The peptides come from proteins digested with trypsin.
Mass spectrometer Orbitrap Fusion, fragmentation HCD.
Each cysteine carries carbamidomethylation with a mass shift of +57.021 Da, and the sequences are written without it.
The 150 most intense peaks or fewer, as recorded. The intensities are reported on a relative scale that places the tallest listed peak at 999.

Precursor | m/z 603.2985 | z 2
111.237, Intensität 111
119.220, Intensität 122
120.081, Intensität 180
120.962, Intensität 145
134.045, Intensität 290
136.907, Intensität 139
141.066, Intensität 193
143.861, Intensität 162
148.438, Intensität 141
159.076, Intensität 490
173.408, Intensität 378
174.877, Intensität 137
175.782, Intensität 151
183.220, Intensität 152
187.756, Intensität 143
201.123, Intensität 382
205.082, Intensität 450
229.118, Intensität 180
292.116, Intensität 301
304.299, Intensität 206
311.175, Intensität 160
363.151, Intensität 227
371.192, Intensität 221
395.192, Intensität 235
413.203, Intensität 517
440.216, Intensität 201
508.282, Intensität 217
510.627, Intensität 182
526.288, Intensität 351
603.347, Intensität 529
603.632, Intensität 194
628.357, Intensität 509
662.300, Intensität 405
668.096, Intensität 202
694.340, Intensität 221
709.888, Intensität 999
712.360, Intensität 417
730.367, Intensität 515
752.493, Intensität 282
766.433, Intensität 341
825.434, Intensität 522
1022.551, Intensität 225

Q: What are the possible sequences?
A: EVTTIEGLASAD
Assignment confidence: almost certain

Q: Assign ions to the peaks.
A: 134.045 y1; 205.082 y2; 292.116 y3; 363.151 y4; 662.300 y7; 229.118 b2; 730.367 b7; 413.203 b4-H2O; 526.288 b5-H2O; 825.434 b8-H2O; 201.123 a2; 371.192 int(EGLA)

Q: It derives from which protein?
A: Carbon monoxide dehydrogenase small chain (coxS, A0A0D8FWN7), residues 70 to 81.

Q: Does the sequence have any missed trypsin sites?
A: The peptide contains none.

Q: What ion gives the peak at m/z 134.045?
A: What appears at m/z 134.045 is y1, namely the last residue (D), charge 1+.